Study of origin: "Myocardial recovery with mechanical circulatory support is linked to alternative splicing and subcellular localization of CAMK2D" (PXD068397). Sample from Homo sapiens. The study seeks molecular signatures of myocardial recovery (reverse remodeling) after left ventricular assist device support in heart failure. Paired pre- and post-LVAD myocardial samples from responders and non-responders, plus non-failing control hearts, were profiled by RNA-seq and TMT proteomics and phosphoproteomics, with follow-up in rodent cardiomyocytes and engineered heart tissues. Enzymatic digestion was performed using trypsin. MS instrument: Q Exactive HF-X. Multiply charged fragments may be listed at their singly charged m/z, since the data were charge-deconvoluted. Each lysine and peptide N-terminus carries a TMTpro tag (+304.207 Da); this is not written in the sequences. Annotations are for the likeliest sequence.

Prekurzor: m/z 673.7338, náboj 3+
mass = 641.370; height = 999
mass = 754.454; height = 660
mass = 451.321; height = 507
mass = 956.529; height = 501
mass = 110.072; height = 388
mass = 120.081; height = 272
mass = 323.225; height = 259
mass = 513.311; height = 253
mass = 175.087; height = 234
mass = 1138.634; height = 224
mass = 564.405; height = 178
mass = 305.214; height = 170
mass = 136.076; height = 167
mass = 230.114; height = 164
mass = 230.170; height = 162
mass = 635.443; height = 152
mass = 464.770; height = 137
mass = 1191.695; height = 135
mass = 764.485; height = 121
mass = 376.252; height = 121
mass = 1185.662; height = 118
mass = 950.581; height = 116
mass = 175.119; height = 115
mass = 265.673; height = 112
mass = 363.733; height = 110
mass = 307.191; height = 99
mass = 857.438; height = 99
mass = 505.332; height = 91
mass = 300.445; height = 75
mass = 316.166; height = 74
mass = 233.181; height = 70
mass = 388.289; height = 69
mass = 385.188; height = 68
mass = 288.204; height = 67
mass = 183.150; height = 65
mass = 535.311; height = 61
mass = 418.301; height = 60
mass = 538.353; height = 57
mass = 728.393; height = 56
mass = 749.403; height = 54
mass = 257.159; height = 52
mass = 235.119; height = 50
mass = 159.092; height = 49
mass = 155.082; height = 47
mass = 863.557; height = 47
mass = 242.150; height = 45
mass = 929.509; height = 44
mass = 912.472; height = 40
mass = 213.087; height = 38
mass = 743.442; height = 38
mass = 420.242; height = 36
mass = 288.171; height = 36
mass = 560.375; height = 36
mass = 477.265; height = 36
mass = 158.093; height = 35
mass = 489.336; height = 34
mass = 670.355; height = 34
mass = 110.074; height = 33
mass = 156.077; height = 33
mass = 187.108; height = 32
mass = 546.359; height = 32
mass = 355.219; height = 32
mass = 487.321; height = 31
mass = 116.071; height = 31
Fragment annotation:
451.321 y1 +K
564.405 y2 +L
635.443 y3 +A
764.485 y4 +E
863.557 y5 +V
950.581 y6 +S
376.252 b1 +A
513.311 b2 +H
257.159 b2++
641.370 b3 +Q
754.454 b4 +L
956.529 b5 +W[Oxidation]
535.311 b6++ +L
1138.634 b7-H2O
187.108 internal-SV
242.150 internal-QL
288.171 internal-LW[Oxidation]-CO
316.166 internal-LW[Oxidation]
110.072 imm(H)
159.092 imm(W)
305.214 intact tag
Candidate: AHQLW[Oxidation]LSVEALK
Confidence: 0.90
Molecular formula: C81[13C]14H153N19[15N]4O24; Precursor mass error: -0.7 ppm; Bonds covered: 11 of 11; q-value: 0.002; Source protein: MICOS complex subunit MIC60 (IMMT, Q16891); Position in protein: 566-577; Species: Homo sapiens; Neutral mass: 2018.180 Da; Residues whose order the peaks leave open: none